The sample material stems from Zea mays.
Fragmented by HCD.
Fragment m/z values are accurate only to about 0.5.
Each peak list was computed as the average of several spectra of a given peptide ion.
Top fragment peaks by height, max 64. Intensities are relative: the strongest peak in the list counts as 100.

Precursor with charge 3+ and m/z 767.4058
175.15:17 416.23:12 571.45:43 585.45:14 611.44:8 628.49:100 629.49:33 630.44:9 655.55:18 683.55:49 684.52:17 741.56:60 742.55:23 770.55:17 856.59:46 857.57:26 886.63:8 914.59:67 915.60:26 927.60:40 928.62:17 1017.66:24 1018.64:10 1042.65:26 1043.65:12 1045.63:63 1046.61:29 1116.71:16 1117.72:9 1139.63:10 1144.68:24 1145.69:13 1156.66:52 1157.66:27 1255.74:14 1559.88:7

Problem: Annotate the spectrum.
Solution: 175.15 (y1 +R), 571.45 (y5), 628.49 (y6 +G), 741.56 (y7 +L), 856.59 (y8 +D), 927.60 (y9 +A), 1042.65 (y10 +D), 1156.66 (y11 +N), 1255.74 (y12 +V), 683.55 (b7), 770.55 (b8 +S), 914.59 (b10 +SG), 1045.63 (b11 +M), 1144.68 (b12 +V), 1559.88 (b16), 611.44 (y6-NH3), 1139.63 (y11-NH3), 655.55 (a7), 886.63 (a10), 1017.66 (a11), 1116.71 (a12), 629.49 (y6 iso1), 684.52 (b7 iso1), 915.60 (b10 iso1), 928.62 (y9 iso1), 1043.65 (y10 iso1), 1046.61 (b11 iso1), 1145.69 (b12 iso1), 1157.66 (y11 iso1)

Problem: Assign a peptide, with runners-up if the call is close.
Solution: RASGLVVSSGMVNDADLGPVISR (confidence 0.99)